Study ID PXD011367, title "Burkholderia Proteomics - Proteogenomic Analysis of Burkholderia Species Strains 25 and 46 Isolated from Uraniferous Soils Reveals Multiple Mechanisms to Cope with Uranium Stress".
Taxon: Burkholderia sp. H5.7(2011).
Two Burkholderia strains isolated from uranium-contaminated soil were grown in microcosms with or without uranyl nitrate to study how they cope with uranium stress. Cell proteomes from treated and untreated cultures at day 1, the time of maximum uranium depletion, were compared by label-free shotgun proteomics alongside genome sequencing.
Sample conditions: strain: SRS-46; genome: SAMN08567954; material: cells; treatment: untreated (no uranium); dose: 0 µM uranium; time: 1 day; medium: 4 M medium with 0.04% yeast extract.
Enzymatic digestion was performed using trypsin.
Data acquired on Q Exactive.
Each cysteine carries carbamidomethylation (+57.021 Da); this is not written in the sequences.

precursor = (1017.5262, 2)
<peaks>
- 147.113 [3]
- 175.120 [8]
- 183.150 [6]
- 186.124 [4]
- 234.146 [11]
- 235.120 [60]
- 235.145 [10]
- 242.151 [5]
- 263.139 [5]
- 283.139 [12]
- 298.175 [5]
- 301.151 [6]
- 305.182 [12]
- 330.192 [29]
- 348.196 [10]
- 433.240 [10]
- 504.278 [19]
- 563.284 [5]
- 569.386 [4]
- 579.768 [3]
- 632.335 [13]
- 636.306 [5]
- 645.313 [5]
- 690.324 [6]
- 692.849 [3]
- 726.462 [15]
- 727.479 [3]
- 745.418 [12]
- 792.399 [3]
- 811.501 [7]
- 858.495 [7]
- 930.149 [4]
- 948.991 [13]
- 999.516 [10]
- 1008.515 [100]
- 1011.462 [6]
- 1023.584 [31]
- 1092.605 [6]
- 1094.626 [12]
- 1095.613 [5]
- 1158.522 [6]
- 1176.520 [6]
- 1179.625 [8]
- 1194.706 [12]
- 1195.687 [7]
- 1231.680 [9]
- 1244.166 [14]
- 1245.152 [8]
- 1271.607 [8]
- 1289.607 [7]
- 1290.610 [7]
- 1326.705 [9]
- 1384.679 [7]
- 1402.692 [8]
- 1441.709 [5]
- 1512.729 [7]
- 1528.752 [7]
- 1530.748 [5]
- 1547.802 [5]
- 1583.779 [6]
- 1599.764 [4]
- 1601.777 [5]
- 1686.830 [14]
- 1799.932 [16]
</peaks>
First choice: HPLSASDFSSFLLQAQASK (very strong)
Mods: none | Formula: C91H140N24O29 | Theoretical neutral mass: 2033.0218 Da | Precursor mass error: +7.9 ppm | Bond coverage: 16 of 18 | Residues the ladder does not order: S4-A5, S10-F11
Peak assignments: 147.113 [y1]; 234.146 [y2]; 235.120 [b2]; 242.151 [internal LQ]; 298.175 [internal PLS]; 305.182 [y3]; 330.192 [b3-H2O]; 348.196 [b3]; 433.240 [y4]; 504.278 [y5]; 579.768 [b11-H2O(2+)]; 632.335 [y6]; 636.306 [b12-H2O(2+)]; 645.313 [b12(2+)]; 690.324 [b7-H2O]; 692.849 [b13-H2O(2+)]; 745.418 [y7]; 792.399 [b15-H2O(2+)]; 858.495 [y8]; 948.991 [y18(2+)]; 1008.515 [precursor-H2O(2+)]; 1011.462 [b10-H2O]; 1092.605 [y10]; 1158.522 [b11-H2O]; 1176.520 [b11]; 1179.625 [y11]; 1271.607 [b12-H2O]; 1289.607 [b12]; 1326.705 [y12]; 1384.679 [b13-H2O]; 1402.692 [b13]; 1441.709 [y13]; 1512.729 [b14-H2O]; 1528.752 [y14]; 1530.748 [b14]; 1583.779 [b15-H2O]; 1601.777 [b15]; 1686.830 [y16]; 1799.932 [y17]
Probable second peptide in the scan: YVDGKPDSIDTVVLSTQHAPDIELPALR, charge 3, m/z 1017.21; its peaks: 175.120 [y1]; 263.139 [b2]; 563.284 [b5]; 811.501 [y7]; 1023.584 [y9]; 1094.626 [y10]; 1231.680 [y11]; 1290.610 [b12]